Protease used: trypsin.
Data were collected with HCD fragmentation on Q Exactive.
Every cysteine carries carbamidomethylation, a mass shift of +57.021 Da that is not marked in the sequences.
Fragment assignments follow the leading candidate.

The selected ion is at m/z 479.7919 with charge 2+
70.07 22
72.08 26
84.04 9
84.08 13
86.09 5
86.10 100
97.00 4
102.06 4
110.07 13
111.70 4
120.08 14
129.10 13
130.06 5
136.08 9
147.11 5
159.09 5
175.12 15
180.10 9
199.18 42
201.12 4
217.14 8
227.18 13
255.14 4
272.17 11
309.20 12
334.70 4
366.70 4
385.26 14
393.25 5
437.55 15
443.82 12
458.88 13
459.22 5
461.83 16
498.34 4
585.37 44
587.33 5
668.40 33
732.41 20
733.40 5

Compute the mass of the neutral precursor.
Using (m/z − 1.00728) × 2, the mass is 957.569 Da.

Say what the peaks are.
70.07 is immonium P; 86.10 is immonium L/I; 175.12 is y1; 199.18 is a2; 201.12 is internal SL; 227.18 is b2; 255.14 is y2-NH3; 272.17 is y2; 334.70 is y6-CH4SO 2+; 366.70 is y6 2+; 385.26 is y3; 498.34 is y4; 585.37 is y5; 668.40 is y6-CH4SO; 732.41 is y6

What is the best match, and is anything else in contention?
LLM(+15.99)SLLPR - 99%

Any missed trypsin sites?
None were missed.

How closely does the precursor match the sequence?
The m/z should be 479.7913 in theory, so the error is +1.2 ppm.